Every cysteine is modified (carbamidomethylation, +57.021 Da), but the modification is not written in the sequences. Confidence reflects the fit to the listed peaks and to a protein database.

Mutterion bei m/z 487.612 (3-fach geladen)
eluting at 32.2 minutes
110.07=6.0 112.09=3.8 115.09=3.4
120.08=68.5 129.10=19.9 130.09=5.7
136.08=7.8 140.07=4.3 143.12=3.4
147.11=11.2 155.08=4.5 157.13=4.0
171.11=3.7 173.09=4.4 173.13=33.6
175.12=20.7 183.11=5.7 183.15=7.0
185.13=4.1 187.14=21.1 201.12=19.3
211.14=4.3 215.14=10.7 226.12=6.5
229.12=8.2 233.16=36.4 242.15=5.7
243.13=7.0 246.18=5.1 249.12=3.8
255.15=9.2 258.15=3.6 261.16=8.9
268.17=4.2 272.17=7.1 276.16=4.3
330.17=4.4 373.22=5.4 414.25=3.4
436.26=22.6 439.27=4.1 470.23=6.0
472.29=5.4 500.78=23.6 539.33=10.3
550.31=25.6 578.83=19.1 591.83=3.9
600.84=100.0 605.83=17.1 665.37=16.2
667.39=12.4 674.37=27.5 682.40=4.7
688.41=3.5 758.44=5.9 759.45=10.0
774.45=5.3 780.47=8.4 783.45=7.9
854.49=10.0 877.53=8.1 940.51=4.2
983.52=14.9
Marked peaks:
175.12 y1 +R
272.17 y2 +P
373.22 y3 +T
472.29 y4 +V
436.26 y8²⁺
500.78 y9²⁺ +E
550.31 y10²⁺ +V
600.84 y11²⁺ +T
674.37 y12²⁺ +F
261.16 b2 +LF
255.15 y2-NH3
682.40 y6-NH3
783.45 y7-NH3
854.49 y8-NH3
983.52 y9-NH3
591.83 y11-H2O²⁺
665.37 y12-H2O²⁺
233.16 a2
155.08 AT-H2O internal
173.09 AT internal
173.13 TV-CO internal
183.11 TV-H2O internal
201.12 TV internal
229.12 VE internal
249.12 FT internal
112.09 R-NH3 immonium
120.08 F immonium
Possible peptides:
1) LFTVEATARVTPR (99%)
Monoisotopic mass: 1459.8147 Da
Intensity explained: 65%
Backbone bonds with an ion: 9 of 12
Measured neutral mass: 1459.814 Da

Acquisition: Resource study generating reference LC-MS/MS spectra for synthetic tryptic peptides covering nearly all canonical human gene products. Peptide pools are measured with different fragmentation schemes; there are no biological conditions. Sample conditions: run type: standard. Fragmentation used: HCD. Origin: chemical peptide synthesis.